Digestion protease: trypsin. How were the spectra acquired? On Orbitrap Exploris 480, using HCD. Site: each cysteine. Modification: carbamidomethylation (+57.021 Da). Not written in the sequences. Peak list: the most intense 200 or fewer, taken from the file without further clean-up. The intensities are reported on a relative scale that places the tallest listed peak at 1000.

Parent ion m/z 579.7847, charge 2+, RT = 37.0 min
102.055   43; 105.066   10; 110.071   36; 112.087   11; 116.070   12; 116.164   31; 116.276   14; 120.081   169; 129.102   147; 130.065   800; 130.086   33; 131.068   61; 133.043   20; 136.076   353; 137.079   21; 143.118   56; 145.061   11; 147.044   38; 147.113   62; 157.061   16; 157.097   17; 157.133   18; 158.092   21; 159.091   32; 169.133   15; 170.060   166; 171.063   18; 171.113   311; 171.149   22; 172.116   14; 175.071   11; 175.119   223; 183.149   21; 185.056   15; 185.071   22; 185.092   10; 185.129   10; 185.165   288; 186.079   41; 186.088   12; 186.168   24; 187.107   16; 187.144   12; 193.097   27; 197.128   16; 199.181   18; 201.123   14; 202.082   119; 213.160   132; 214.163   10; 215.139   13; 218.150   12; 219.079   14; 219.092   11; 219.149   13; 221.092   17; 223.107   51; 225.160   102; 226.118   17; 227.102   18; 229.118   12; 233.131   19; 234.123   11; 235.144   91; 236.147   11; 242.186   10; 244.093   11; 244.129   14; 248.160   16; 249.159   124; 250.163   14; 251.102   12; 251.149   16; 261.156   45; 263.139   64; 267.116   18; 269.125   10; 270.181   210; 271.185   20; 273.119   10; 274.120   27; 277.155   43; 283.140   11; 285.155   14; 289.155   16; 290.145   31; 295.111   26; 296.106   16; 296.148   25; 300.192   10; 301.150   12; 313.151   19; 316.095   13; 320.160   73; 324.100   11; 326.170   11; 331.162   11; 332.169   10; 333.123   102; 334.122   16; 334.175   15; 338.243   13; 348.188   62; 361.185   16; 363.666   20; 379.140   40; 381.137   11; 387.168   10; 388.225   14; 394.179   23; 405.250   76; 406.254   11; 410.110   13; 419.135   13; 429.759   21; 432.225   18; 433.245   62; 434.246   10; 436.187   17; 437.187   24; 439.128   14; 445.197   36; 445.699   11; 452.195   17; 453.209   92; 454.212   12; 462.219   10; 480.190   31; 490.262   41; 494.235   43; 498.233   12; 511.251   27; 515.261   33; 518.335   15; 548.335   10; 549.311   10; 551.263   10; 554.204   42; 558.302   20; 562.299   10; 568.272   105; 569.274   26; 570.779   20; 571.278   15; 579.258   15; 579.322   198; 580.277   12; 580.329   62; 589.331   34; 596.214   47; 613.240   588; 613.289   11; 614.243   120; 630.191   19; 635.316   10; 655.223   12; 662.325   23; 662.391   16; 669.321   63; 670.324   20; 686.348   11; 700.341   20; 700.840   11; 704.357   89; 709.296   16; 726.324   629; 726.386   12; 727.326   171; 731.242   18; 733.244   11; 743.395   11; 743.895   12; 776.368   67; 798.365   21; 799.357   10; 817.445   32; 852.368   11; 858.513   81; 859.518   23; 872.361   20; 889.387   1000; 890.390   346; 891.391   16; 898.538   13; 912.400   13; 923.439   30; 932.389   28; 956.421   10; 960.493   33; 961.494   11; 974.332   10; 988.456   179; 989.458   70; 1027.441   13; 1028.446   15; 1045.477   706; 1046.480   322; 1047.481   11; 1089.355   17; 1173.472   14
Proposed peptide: IGVYICYDR
Estimated confidence: confident, 99%
PTMs: only the fixed ones
Formula: C52H79N13O15S
Bonds covered: 8 of 8
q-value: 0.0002
From protein: Acyltransferase (C0Q91_03600, D6AYQ4)
Measured neutral mass: 1157.555 Da
Peak labels: 889.387 = y6, 1045.477 = y8, 726.324 = y5, 613.240 = y4, 136.076 = imm. Y, 890.390 = y6 M+1, 1046.480 = y8 M+1, 171.113 = b2, 175.119 = y1, 270.181 = b3, 988.456 = y7, 727.326 = y5 M+1, 129.102 = int. GV-CO, 249.159 = int. YI-CO, 614.243 = y4 M+1, 453.209 = y3, 235.144 = int. VY-CO, 405.250 = a4, 320.160 = int. GVY, 989.458 = y7 M+1, 263.139 = int. VY, 433.245 = b4, 143.118 = a2, 596.214 = y4-NH3, 277.155 = int. YI, 445.197 = y6++, 290.145 = y2, 274.120 = int. IC, 437.187 = int. YIC, 137.079 = imm. Y M+1, 158.092 = y1-NH3, 133.043 = imm. C(cam), 872.361 = y6-NH3, 363.666 = y5++, 570.779 = prec-H2O++, 271.185 = b3 M+1, 157.097 = int. GV, 436.187 = y3-NH3, 891.391 = y6 M+2, 296.106 = int. CY-CO, 709.296 = y5-NH3, 1028.446 = y8-NH3, 571.278 = prec-H2O++ M+1, 250.163 = int. YI-CO M+1, 172.116 = b2 M+1, 439.128 = int. CYD, 454.212 = y3 M+1, 324.100 = int. CY, 1047.481 = y8 M+2, 445.699 = y6++ M+1, 236.147 = int. VY-CO M+1, 112.087 = imm. R-NH3, 406.254 = a4 M+1, 273.119 = y2-NH3, 242.186 = a3, 434.246 = b4 M+1
Looks chimeric with: LHGGEPANFLDVGGGATK [z=3] - 147.113 = y1, 248.160 = y2, 251.149 = b2, 490.262 = y6, 494.235 = b5, 589.331 = y7, 662.325 = b7, 704.357 = y8, 776.368 = b8, 817.445 = y9, 923.439 = b9